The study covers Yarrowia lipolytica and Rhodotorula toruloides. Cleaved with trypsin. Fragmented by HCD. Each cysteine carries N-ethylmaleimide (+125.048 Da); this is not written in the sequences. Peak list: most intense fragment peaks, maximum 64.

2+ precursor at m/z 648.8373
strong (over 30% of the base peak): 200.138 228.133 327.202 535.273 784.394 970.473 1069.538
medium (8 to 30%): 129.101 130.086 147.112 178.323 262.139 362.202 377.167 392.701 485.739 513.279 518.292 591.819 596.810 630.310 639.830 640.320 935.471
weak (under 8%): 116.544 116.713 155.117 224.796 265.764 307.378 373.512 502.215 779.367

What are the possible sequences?
1) NIVWHEGVSQK: 99%

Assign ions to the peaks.
147.11 = y1 +K, 362.20 = y3 +SQ, 518.29 = y5 +GV, 784.39 = y7 +HE, 392.70 = y7²⁺, 970.47 = y8 +W, 485.74 = y8²⁺, 1069.54 = y9 +V, 535.27 = y9²⁺, 591.82 = y10²⁺ +I, 228.13 = b2 +NI, 327.20 = b3 +V, 513.28 = b4 +W, 935.47 = b8, 129.10 = y1-H2O, 130.09 = y1-NH3, 630.31 = y6-NH3, 200.14 = a2, 639.83 = precursor-H2O²⁺, 640.32 = precursor-NH3²⁺

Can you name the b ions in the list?
b2, b3, b4 and b8.

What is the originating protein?
Adenylyl-sulfate kinase (Rt10032_c06g2814, A0A511KEK0, Rhodotorula toruloides), residues 14 to 24 (not unique: other genes encoding it, 1).

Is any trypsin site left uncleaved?
No site was missed.

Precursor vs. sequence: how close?
A theoretical m/z of 648.8384 puts the error at -1.7 ppm.